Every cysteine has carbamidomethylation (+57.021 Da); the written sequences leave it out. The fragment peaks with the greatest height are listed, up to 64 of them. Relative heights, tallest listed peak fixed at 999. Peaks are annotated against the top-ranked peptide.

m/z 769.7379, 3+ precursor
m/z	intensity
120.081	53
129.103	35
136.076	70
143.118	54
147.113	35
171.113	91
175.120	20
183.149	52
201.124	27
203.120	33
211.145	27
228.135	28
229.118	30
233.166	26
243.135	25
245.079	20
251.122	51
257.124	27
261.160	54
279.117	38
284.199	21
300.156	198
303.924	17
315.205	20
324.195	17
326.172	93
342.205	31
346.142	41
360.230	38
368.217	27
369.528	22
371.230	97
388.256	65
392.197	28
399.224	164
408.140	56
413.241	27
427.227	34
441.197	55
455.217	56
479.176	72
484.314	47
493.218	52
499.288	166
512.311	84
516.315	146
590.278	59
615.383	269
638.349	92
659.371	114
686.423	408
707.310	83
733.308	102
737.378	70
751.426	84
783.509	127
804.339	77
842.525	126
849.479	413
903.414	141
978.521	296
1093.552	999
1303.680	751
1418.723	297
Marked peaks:
  147.11 y1
  388.26 y3
  516.32 y4
  615.38 y5
  686.42 y6
  849.48 y7
  978.52 y8
  1093.55 y9
  1303.68 y11
  1418.72 y12
  171.11 b2
  300.16 b3
  399.22 b4
  512.31 b5
  659.37 b6
  129.10 y1-H2O
  371.23 y3-NH3
  499.29 y4-NH3
  143.12 a2
  484.31 a5
  183.15 internal PI-CO
  201.12 internal EV-CO
  211.15 internal PI
  228.14 internal VQ
  229.12 internal EV
  233.17 internal LF-CO
  243.14 internal LE
  245.08 internal DE
  251.12 internal FM-CO
  257.12 internal QQ
  261.16 internal LF
  279.12 internal FM
  324.20 internal LEV-H2O
  326.17 internal DPI
  342.21 internal LEV
  346.14 internal MVD
  360.23 internal VLF
  408.14 internal DEY
  427.23 internal AVQQ
  441.20 internal DPID
  455.22 internal PIDE
  479.18 internal DEYA
  120.08 imm F
  136.08 imm Y
Peptide matches:
1. GLEVLFMVDPIDEYAVQQLK | 99%
Modifications: none
Chemical formula: C106H167N23O32S
Calculated monoisotopic mass: 2306.1868 Da
Intensity explained: 82%
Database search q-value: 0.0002
Protein match: Histidine kinase/HSP90-like ATPase domain-containing protein (PPAR00522_LOCUS4329, A0A7S0YC02)
Observed mass: 2306.192 Da

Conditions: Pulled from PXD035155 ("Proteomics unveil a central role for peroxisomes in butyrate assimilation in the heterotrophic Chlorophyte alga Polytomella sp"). Species sampled: Polytomella sp. SAG 198.80. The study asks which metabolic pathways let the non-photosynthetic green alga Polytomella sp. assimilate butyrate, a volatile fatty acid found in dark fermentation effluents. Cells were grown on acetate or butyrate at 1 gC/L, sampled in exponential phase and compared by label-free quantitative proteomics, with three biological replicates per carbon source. Sample conditions: strain: SAG 198.80; material: cells; medium: HBP medium with butyrate (1 gC/L); time: exponential growth phase. The sample was digested using trypsin. MS instrument: Q Exactive HF.